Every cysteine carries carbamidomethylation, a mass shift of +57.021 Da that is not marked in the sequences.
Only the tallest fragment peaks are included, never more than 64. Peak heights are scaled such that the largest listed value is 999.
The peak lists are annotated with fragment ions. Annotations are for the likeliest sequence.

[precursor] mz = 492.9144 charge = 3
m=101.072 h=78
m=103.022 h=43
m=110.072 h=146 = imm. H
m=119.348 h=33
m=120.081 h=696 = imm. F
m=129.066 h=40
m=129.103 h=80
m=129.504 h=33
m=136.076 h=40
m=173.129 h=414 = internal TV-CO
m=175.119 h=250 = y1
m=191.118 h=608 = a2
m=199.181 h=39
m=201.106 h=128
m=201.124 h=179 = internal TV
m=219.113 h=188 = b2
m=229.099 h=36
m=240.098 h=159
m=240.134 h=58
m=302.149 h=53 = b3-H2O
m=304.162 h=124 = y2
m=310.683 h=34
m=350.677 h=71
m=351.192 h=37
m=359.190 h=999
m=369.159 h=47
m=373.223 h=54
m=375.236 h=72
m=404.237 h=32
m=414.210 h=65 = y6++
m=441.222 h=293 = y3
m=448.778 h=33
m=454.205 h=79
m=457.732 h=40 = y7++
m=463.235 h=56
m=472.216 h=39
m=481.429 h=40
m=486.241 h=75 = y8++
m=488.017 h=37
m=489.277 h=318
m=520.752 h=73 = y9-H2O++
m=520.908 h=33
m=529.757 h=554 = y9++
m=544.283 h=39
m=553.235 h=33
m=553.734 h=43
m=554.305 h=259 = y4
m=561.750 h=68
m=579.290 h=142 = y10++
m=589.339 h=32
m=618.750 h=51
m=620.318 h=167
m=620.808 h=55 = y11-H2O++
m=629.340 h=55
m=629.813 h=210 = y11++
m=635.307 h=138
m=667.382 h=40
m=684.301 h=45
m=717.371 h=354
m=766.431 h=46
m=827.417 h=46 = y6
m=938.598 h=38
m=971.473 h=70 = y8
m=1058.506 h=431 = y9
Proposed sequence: AFTVSGSCLIHER
ID confidence: 99%
Competing matches: none close
Modified residues: only the fixed ones; Calculated monoisotopic mass: 1475.7191 Da; Precursor error: +1.5 ppm; Backbone bonds with an ion: 10 of 12; Protein match: Zinc finger protein 669 (ZNF669, Q96BR6); Location: 286-298; Species: Homo sapiens; Precursor neutral mass: 1475.721 Da; Order not shown by the fragments: A1-F2, C8-L9

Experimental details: The sample was prepared from Homo sapiens. Proteins were digested with trypsin. Dissociation method: HCD.